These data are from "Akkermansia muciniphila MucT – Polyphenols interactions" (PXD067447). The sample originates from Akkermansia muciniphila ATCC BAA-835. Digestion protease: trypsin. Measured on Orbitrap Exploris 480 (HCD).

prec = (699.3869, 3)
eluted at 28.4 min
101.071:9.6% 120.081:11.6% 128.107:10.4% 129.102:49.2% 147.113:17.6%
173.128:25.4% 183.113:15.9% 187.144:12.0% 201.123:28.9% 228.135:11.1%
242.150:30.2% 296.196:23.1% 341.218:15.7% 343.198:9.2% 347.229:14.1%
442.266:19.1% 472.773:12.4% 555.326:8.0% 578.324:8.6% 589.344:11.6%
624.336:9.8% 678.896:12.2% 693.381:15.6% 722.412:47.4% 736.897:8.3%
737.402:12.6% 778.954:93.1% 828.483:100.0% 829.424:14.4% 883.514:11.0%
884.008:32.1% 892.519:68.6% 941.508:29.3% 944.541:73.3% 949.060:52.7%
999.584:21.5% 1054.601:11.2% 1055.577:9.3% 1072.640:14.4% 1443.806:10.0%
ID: EGVKESGKVQIIGFGTFATK
Probability: 0.60
Measured neutral mass: 2095.139 Da
Fragment assignments: 101.071 -> immonium Q | 120.081 -> immonium F | 129.102 -> y1-H2O | 147.113 -> y1 | 578.324 -> b11++ | 624.336 -> y6 | 693.381 -> precursor-H2O+++ | 941.508 -> y9 | 1054.601 -> y10
Likely co-fragmented peptide: VTLQVISNGLKPAQTTVTVK/3 at m/z 699.75, with 201.123 -> b2 | 347.229 -> y3 | 442.266 -> b4 | 944.541 -> y9 | 1072.640 -> y10